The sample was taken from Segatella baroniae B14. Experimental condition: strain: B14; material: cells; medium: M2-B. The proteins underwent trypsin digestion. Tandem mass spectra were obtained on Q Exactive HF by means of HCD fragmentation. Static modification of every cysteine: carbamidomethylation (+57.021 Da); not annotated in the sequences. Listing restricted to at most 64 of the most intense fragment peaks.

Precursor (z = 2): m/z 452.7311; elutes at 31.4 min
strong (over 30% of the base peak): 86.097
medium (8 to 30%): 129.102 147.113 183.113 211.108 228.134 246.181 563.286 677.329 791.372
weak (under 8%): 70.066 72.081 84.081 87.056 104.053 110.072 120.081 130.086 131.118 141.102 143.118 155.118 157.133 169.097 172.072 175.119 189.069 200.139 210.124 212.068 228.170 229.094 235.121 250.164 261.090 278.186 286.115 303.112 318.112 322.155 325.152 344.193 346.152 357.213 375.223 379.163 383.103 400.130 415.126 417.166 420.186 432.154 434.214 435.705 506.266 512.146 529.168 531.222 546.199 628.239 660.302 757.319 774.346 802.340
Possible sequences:
1. LNNGMEVK, 99%
Molecular formula: C37H65N11O13S
Monoisotopic mass: 903.4484 Da
Precursor mass error: -0.8 ppm
Explained intensity: 78%
Backbone bonds with an ion: 7 of 7
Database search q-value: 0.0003
Protein: Dipeptidyl-peptidase (PBR_0035, D8DXK2)
Location: 415-422
Organism: Segatella baroniae
Measured neutral mass: 903.448 Da
Residues whose order the peaks leave open: none
Fragment assignments: {"72.081": "imm(V)", "84.081": "imm(K-NH3)", "86.097": "imm(L/I)", "87.056": "imm(N)", "104.053": "imm(M)", "129.102": "y1-H2O", "130.086": "y1-NH3", "147.113": "y1", "172.072": "int(NG)", "189.069": "int(GM)", "200.139": "a2", "210.124": "b2-H2O", "211.108": "b2-NH3", "228.134": "b2", "228.170": "y2-H2O", "229.094": "int(NN)", "246.181": "y2", "261.090": "int(ME)", "286.115": "int(NNG)", "303.112": "int(NGM)", "318.112": "int(GME)", "325.152": "b3-NH3", "357.213": "y3-H2O", "375.223": "y3", "432.154": "int(NGME)", "506.266": "y4", "563.286": "y5", "660.302": "y6-NH3", "677.329": "y6", "774.346": "y7-NH3", "791.372": "y7"}